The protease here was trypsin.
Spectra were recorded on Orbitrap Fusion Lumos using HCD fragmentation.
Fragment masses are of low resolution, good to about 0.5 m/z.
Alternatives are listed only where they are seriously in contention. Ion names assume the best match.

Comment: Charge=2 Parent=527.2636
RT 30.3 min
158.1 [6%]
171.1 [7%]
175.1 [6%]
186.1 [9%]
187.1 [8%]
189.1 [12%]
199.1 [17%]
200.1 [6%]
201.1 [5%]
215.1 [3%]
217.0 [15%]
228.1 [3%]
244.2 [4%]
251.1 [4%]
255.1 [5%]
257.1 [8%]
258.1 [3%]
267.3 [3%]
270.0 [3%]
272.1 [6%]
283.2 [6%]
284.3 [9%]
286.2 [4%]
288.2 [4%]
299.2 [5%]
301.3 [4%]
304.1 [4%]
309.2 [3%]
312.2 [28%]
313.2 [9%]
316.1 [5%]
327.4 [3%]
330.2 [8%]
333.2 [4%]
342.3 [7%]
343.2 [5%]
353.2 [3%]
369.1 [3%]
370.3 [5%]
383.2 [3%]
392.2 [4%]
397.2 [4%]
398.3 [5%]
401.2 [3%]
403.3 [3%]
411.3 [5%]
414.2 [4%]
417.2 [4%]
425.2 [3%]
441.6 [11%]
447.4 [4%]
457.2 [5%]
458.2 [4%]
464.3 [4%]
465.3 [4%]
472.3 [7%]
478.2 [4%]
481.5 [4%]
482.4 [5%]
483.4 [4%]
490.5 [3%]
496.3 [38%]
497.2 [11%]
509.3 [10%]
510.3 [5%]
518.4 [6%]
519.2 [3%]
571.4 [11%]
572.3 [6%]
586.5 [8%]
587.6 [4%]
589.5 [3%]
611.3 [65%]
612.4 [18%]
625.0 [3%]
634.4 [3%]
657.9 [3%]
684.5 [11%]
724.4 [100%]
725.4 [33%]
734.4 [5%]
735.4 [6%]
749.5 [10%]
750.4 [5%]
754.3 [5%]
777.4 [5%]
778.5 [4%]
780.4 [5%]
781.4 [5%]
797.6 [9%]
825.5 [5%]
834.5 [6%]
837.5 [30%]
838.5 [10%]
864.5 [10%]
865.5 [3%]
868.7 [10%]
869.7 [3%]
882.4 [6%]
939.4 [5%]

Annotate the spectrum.
- y1, 175.1
- a2, 189.1
- b2-H2O, 199.1
- y2-NH3, 215.1
- b2, 217.0
- b3-H2O, 312.2
- b3, 330.2
- y3, 333.2
- y4-H2O, 478.2
- y4, 496.3
- y4 isotope, 497.2
- y5, 611.3
- y5 isotope, 612.4
- y6, 724.4
- y6 isotope, 725.4
- y7, 837.5
- y7 isotope, 838.5

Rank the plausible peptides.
{"DTIIDYTGR": "confident"}

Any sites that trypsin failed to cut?
Zero missed sites.